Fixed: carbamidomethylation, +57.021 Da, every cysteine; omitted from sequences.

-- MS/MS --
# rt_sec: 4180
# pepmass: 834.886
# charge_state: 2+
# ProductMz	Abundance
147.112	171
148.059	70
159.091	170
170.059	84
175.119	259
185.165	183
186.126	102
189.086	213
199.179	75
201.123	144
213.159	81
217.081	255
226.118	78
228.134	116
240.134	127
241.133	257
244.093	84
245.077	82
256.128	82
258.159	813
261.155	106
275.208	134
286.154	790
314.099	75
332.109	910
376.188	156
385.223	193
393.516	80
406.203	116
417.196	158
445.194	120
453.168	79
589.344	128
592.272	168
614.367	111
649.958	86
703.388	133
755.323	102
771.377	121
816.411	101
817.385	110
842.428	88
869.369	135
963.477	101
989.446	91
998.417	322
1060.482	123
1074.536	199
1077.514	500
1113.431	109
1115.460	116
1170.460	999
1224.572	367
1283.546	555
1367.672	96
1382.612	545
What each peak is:
147.112 y1
275.208 y2
589.344 y4
703.388 y5
963.477 y7
1077.514 y8
1224.572 y9
217.081 b2
332.109 b3
445.194 b4
592.272 b5
1060.482 y8-17
314.099 b3-18
189.086 a2
417.196 a4
376.188 DLF internal
159.091 imm(W)
Candidate sequences:
1) SEDLFNEMNWQKK, probability 0.99
PTMs: none; Formula: C73H109N19O24S; Calculated mass: 1667.7614 Da; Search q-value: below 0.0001; From protein: Inositol 1,4,5-trisphosphate-gated calcium channel ITPR1 (ITPR1, Q14643); Organism: Homo sapiens; Neutral mass: 1667.757 Da

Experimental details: This sample is of Homo sapiens origin. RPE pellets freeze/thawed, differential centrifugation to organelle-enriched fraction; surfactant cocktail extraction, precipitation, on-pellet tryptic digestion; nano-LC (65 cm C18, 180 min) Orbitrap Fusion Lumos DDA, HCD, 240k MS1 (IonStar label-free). Conditions of this sample: material: retinal pigment epithelium, organelle-enriched fraction; clinical group: early AMD (Minnesota Grading System stage 2). For digestion, trypsin was used. Measured on Orbitrap Fusion Lumos.